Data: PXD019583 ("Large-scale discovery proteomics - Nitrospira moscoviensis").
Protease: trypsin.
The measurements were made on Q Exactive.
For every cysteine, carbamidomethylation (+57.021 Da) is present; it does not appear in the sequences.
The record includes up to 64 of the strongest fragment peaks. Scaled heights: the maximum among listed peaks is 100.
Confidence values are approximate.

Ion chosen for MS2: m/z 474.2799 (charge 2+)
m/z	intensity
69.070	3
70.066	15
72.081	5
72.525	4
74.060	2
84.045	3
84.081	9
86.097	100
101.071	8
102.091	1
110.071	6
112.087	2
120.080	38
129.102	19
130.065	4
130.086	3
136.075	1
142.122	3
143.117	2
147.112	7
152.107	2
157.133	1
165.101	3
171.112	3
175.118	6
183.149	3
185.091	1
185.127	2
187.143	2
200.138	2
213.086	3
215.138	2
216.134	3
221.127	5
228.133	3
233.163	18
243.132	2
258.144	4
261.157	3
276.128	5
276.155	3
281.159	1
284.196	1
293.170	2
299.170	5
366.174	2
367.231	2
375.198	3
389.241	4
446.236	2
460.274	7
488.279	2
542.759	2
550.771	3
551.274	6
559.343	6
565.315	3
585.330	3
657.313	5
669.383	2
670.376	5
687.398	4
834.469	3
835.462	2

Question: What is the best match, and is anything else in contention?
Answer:
- IFQVALEK: high

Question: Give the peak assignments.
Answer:
86.097,Imm-L/I
120.080,Imm-F
129.102,y1-18
233.163,a2
84.081,Imm-K-17
101.071,Imm-Q
460.274,y4
147.112,y1
559.343,y5
72.081,Imm-V
670.376,y6-17
299.170,internal QVA
687.398,y6
258.144,y2-18
389.241,y3
276.155,y2
84.045,Imm-E-18
375.198,internal FQV
228.133,internal QV
130.086,y1-17
261.157,b2
834.469,y7
171.112,internal VA
200.138,internal QV-28
185.127,internal AL
143.117,internal VA-28
215.138,internal LE-28
669.383,y6-18
488.279,b4
243.132,internal LE
446.236,internal FQVA
157.133,internal AL-28
284.196,internal VAL

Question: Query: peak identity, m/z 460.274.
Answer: The peak at m/z 460.274 comes from y4, that is, the last 4 residues (ALEK), charge 1+.

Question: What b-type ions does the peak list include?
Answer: b2 and b4.

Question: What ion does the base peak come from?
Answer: m/z 86.097 corresponds to Imm-L/I, i.e. the immonium ion of leucine or isoleucine.

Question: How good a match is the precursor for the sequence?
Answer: Taking 474.2817 as the calculated m/z, the error equals -3.7 ppm.